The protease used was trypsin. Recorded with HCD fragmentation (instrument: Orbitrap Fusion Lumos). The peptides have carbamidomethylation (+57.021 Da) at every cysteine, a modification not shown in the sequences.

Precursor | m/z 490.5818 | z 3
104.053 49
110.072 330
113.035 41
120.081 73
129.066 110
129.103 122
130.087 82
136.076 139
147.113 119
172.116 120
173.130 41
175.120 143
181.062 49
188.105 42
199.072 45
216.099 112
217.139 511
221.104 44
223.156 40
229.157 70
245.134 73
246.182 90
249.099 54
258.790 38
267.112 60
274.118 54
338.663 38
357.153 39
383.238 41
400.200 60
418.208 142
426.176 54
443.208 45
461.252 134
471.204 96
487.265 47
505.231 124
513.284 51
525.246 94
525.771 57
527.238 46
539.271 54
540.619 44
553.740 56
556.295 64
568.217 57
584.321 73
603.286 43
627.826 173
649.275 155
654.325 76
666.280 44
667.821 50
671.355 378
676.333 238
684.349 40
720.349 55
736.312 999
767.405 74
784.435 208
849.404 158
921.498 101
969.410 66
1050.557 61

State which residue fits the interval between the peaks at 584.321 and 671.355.
gap=87.034; residue=serine (S); residue mass=87.032

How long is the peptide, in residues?
13 residues.

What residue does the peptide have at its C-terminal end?
Lysine, written K.

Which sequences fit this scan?
TNGFEHISSNHVK
Match probability: 99%
Alternative assignments: -

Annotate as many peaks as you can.
110.07 (immonium H); 120.08 (immonium F); 129.10 (y1-H2O); 130.09 (y1-NH3); 147.11 (y1); 188.11 (a2); 199.07 (b2-NH3); 216.10 (b2); 229.16 (y2-NH3); 246.18 (y2); 383.24 (y3); 426.18 (internal SSNH); 461.25 (y8++); 471.20 (internal GFEH); 525.77 (y9++); 584.32 (y5); 627.83 (y11++); 654.33 (y6-NH3); 671.36 (y6); 676.33 (y12-NH3++); 767.41 (y7-NH3); 784.44 (y7); 921.50 (y8)